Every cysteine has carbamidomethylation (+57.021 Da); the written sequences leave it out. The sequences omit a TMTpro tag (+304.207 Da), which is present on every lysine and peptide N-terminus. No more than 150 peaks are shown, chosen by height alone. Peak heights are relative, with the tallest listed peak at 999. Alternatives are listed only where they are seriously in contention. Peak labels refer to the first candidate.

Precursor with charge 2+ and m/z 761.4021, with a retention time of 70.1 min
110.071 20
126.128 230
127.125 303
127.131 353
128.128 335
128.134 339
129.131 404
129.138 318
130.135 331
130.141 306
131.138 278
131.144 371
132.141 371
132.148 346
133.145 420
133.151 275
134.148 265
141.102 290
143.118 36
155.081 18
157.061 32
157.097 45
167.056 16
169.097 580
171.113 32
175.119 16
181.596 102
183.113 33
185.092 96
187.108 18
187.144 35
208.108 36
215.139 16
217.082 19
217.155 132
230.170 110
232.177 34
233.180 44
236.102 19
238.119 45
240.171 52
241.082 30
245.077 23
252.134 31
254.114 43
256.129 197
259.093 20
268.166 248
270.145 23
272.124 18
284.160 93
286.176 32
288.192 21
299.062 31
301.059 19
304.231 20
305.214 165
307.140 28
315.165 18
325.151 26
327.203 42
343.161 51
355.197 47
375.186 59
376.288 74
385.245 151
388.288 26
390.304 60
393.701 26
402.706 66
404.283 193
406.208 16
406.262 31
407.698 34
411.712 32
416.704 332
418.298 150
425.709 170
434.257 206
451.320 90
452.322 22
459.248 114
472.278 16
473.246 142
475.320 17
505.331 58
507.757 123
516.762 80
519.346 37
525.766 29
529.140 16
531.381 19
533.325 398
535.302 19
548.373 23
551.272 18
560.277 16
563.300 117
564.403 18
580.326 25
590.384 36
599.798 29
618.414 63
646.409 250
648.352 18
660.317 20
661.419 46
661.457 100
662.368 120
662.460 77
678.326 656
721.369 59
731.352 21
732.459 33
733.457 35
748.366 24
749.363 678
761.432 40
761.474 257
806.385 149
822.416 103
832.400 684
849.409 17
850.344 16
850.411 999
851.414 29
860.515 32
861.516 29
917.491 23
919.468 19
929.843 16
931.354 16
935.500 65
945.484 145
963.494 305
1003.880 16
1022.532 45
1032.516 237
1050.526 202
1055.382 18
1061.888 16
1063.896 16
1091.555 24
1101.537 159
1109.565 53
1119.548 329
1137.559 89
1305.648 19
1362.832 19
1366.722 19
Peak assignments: 217.155: y2, 288.192: y3, 385.245: y4, 472.278: y5, 434.257: b1, 563.300: b2, 678.326: b3, 749.363: b4, 850.411: b5, 963.494: b6, 1050.526: b7, 1137.559: b8, 1305.648: b10, 660.317: b3-18, 731.352: b4-18, 832.400: b5-18, 945.484: b6-18, 1032.516: b7-18, 1119.548: b8-18, 406.262: a1, 535.302: a2, 721.369: a4, 822.416: a5, 935.500: a6, 1022.532: a7, 1109.565: a8, 141.102: internal PA-28, 143.118: internal AV-28, 157.097: internal SP-28, 169.097: internal PA, 171.113: internal AV, 185.092: internal SP, 187.144: internal TL-28, 215.139: internal TL, 217.082: internal ED-28, 238.119: internal SPA-18, 245.077: internal ED, 254.114: internal SSP-18, 256.129: internal SPA, 268.166: internal PAV, 272.124: internal SSP, 286.176: internal ATL, 343.161: internal SSPA, 355.197: internal SPAV, 305.214: cleaved tag, 126.128: tag reporter, 127.125: tag reporter, 127.131: tag reporter, 128.128: tag reporter, 128.134: tag reporter, 129.131: tag reporter, 129.138: tag reporter, 130.135: tag reporter, 130.141: tag reporter, 131.138: tag reporter, 131.144: tag reporter, 132.141: tag reporter, 132.148: tag reporter, 133.145: tag reporter, 133.151: tag reporter, 134.148: tag reporter, 851.414: b5 iso1
Match: EEDATLSSPAVV
Estimated probability: 0.99
Competing matches: none
Chemical formula: C59[13C]7H109N13[15N]2O25 | Theoretical neutral mass: 1520.7895 Da | Matched intensity: 71% | Bonds covered: 10 of 11 | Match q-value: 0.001 | Protein: Methylmalonate-semialdehyde/malonate-semialdehyde dehydrogenase [acylating], mitochondrial (Aldh6a1, Q9EQ20) | Precursor neutral mass: 1520.790 Da

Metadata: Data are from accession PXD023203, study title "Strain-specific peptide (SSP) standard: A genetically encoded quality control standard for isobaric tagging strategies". The biological material was derived from Mus musculus. Sample conditions: material: liver; mixed channels: liver from 8 mouse strains (129S1/SvImJ, A/J, C57BL/6J, CAST/EiJ, NOD/ShiLtJ, NZO/HlLtJ, PWK/PhJ, WSB/EiJ). Peptides were produced with trypsin as the protease. Instrument and fragmentation method: Orbitrap Eclipse, HCD.